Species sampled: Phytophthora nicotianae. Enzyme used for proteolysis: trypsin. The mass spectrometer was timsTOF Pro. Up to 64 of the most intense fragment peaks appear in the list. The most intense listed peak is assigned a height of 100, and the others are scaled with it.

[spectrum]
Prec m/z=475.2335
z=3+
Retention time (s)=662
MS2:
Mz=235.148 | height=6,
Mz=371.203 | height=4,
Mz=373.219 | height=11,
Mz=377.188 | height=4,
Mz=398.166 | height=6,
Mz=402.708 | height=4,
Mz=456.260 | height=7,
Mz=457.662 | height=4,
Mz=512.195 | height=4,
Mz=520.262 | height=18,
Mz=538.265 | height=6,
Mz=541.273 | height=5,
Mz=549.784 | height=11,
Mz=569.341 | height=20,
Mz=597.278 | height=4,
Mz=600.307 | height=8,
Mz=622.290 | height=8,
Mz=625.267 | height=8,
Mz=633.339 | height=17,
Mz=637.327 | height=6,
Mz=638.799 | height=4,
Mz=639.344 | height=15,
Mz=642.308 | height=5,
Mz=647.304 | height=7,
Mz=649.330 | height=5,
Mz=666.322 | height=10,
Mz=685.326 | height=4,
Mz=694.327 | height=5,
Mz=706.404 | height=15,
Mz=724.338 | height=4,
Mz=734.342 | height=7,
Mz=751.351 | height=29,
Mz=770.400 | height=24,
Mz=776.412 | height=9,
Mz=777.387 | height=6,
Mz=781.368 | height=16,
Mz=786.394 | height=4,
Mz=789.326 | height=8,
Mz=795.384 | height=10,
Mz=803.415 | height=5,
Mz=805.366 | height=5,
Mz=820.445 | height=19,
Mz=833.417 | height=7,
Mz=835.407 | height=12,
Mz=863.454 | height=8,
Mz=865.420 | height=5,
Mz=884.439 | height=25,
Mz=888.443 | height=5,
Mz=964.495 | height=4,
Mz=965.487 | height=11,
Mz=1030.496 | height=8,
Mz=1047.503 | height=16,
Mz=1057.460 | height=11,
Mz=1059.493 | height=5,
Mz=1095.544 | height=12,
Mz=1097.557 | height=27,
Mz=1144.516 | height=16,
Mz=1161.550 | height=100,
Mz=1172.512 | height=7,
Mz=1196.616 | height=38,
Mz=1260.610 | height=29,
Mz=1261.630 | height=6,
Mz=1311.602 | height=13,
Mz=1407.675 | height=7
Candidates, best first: {"YVNYNHIM(+15.99)PTR": 0.75}
Observed mass: 1422.679 Da
Fragment annotation:
- y_9, 1161.550
- y_10-CH4SO, 1196.616
- y_10, 1260.610
- y_7, 884.439
- y_6, 770.400
- y_5-CH4SO, 569.341
- y_7-CH4SO, 820.445
- y_4, 520.262
- y_5, 633.339
- y_8, 1047.503
- y_9-NH3, 1144.516
- y_6-CH4SO, 706.404
- y_3, 373.219
- y_10-NH3²⁺, 622.290
- y_4-CH4SO, 456.260
- a_2, 235.148
- b_3, 377.188